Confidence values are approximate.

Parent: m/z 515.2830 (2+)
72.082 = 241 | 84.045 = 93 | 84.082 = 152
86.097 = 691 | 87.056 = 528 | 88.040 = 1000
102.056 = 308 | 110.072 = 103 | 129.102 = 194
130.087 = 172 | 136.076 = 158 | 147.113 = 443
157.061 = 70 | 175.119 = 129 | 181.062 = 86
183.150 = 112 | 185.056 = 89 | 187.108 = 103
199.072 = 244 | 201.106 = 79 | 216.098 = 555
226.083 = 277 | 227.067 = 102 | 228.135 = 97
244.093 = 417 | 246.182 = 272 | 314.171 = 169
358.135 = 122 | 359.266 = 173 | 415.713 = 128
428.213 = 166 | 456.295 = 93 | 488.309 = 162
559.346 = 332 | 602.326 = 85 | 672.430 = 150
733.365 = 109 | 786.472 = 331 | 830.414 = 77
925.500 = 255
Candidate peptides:
- NENLAEIVK, probability 0.99
PTMs: none
Formula: C44H76N12O16
Calculated monoisotopic mass: 1028.5502 Da
Precursor error: +1.2 ppm
Protein's organism: Paracoccus denitrificans
Measured neutral mass: 1028.551 Da
Order not fixed by the main ion series: N1-E2
Fragment ions:
- y1 +K, 147.11
- y2 +V, 246.18
- y3 +I, 359.27
- y4 +E, 488.31
- y5 +A, 559.35
- y6 +L, 672.43
- y7 +N, 786.47
- b2 +NE, 244.09
- b3 +N, 358.14
- y1-H2O, 129.10
- y1-NH3, 130.09
- b2-H2O, 226.08
- b2-NH3, 227.07
- a1, 87.06
- a2, 216.10
- int(NL), 228.14
- int(LAE), 314.17
- int(ENLA), 428.21
- imm. V, 72.08
- imm. E-H2O, 84.05
- imm. K-NH3, 84.08
- imm. L/I, 86.10
- imm. E, 102.06

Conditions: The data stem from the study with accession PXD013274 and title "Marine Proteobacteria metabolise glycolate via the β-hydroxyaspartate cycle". The analysed material came from Paracoccus denitrificans PD1222. Recorded for this sample: strain: PD1222; material: cells; time: mid-exponential phase; extract: SDS lysate, tryptic peptides (SP3). The digestion used trypsin. The instrument used was Q Exactive.